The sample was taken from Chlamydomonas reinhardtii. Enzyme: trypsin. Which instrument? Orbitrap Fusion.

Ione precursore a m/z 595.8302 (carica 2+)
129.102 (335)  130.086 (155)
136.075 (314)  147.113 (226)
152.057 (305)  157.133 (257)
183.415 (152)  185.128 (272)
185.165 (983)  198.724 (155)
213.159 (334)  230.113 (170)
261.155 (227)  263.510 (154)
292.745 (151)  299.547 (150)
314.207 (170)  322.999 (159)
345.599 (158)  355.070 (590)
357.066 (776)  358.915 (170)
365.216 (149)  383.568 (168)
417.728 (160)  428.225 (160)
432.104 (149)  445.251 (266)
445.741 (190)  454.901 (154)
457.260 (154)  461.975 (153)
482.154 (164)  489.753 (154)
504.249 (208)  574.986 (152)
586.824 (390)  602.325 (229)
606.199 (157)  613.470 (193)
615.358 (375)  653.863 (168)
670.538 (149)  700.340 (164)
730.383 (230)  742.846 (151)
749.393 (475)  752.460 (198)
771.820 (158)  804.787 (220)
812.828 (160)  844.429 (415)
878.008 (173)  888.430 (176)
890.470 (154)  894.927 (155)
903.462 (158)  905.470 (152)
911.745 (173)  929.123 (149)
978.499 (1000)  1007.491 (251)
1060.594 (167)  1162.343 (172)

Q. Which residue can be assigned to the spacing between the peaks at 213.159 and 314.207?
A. Taking the difference yields 101.048, in agreement with threonine (T), residue mass 101.048.

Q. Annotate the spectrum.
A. y_1+ +K 147.11, y_2+ +N 261.16, y_5+ +NNI 602.33, y_6+ +F 749.39, y_8+ +TQ 978.50, y_8++ 489.75, b_2+ +LV 213.16, b_3+ +T 314.21, y_1-H2O+ 129.10, y_1-NH3+ 130.09, a_2+ 185.17, parent-H2O++ 586.82

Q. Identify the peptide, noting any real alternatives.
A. LVTQFNNINK [0.99]

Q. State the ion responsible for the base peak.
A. What appears at m/z 978.499 is y_8+, namely the last 8 residues (TQFNNINK), charge 1+.